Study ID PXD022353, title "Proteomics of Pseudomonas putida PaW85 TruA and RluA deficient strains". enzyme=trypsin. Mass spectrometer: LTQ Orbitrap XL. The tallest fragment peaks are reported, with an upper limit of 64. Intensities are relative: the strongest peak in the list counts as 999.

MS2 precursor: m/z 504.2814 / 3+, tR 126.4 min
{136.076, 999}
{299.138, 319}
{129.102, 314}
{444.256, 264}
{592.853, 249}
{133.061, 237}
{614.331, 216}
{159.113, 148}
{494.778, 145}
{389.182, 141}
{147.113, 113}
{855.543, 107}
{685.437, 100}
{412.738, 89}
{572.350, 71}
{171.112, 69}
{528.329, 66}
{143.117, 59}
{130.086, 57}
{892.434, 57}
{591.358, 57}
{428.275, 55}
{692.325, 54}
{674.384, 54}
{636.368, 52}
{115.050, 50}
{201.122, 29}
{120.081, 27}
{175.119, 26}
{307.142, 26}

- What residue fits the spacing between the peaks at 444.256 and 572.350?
  Observed difference: 128.094. Matching residue: lysine (K). Residue mass: 128.095.

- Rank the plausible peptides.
  YYESIGLLKPATR - 0.99

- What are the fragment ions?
  136.076  Imm-Y
143.117  int. IG-CO
171.112  int. IG
175.119  y1
201.122  int. SI
299.138  a2
428.275  y8²⁺
444.256  y4
528.329  y10²⁺
572.350  y5
592.853  y11²⁺
674.384  y12²⁺
685.437  y6
855.543  y8

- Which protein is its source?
  Metal-sensitive transcriptional regulator, MerR family (PP_0585, Q88QA9), residues 19 to 31.

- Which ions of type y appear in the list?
  y1, y4, y5, y6, y8, y10, y11 and y12.

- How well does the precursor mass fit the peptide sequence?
  Error +2.1 ppm vs. calculated m/z 504.2803.